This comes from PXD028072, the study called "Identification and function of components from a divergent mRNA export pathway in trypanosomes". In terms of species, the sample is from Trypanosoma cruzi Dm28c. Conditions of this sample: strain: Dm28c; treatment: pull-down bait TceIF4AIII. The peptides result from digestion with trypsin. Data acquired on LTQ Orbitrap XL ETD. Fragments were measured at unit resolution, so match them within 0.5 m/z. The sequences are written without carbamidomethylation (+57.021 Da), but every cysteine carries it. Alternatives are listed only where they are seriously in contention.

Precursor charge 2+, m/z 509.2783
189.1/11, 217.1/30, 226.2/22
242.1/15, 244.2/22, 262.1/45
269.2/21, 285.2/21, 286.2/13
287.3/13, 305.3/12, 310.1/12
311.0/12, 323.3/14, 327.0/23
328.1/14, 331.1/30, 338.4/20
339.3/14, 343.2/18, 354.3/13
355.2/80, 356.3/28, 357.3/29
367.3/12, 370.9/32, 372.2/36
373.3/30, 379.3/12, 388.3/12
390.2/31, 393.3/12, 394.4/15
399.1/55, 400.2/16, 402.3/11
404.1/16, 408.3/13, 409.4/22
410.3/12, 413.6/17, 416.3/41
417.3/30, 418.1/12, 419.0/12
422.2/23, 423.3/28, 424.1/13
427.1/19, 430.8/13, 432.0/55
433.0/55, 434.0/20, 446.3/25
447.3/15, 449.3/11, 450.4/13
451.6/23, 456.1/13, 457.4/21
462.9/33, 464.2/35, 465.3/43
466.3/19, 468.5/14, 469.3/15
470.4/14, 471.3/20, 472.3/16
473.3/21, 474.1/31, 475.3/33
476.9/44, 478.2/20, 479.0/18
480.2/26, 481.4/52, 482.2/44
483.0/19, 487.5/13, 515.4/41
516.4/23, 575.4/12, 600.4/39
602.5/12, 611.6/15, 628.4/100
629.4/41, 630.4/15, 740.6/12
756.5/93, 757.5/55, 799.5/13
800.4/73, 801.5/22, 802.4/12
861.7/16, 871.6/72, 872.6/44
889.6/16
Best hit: RQMVLQDK - 99%
Modified residues: none
Precursor mass error: -1.6 ppm
Intensity explained: 24%
Bonds covered: 6 of 7
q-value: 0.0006
Fragment matches: b5 at 628.4; b6 at 756.5; b7 at 871.6; b6+i at 757.5; y2 at 262.1; b7+i at 872.6; b3 at 416.3; b4 at 515.4; b5+i at 629.4; y3 at 390.2; y2-H2O at 244.2; b2 at 285.2; a3 at 388.3; y5 at 602.5